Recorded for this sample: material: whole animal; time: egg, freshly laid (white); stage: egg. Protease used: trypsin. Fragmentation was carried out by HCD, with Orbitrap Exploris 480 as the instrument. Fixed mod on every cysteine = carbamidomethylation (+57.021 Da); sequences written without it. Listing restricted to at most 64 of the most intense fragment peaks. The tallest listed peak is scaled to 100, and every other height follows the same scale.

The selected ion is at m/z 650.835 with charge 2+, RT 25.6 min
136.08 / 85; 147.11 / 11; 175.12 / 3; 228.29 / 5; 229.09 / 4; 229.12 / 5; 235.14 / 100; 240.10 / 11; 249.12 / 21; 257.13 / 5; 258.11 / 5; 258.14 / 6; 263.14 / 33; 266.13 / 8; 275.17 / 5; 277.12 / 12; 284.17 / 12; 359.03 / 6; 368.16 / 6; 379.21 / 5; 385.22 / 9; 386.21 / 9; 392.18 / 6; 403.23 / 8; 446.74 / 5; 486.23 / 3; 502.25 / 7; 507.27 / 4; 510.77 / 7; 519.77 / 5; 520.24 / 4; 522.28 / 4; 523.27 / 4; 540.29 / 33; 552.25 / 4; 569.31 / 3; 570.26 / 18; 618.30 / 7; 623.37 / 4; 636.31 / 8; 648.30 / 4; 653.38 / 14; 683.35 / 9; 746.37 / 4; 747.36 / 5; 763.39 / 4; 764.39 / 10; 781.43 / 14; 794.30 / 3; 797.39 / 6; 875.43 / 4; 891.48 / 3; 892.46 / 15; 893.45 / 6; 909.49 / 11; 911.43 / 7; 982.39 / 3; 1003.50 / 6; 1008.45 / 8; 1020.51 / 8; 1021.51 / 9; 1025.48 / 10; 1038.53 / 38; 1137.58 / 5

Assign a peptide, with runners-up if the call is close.
YVEQQIHQQK
Confidence: confident
Could also be: n/a

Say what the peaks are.
147.11 y(1) | 275.17 y(2) | 403.23 y(3) | 540.29 y(4) | 653.38 y(5) | 781.43 y(6) | 909.49 y(7) | 1038.53 y(8) | 519.77 y(8)++ | 569.31 y(9)++ | 263.14 b(2) | 392.18 b(3) | 520.24 b(4) | 648.30 b(5) | 258.14 y(2)-NH3 | 385.22 y(3)-H2O | 522.28 y(4)-H2O | 523.27 y(4)-NH3 | 892.46 y(7)-NH3 | 446.74 y(7)-NH3++ | 1021.51 y(8)-NH3 | 510.77 y(8)-H2O++ | 235.14 a(2) | 229.12 internal VE | 240.10 internal EQ-H2O | 257.13 internal QQ | 258.11 internal EQ | 266.13 internal HQ | 379.21 internal QIH | 507.27 internal QQIH | 136.08 Imm-Y

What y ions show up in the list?
y1, y2, y3, y4, y5, y6, y7, y8 and y9.

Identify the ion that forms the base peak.
The peak at m/z 235.14 is a(2): the first 2 residues (YV), charge 1+, minus CO.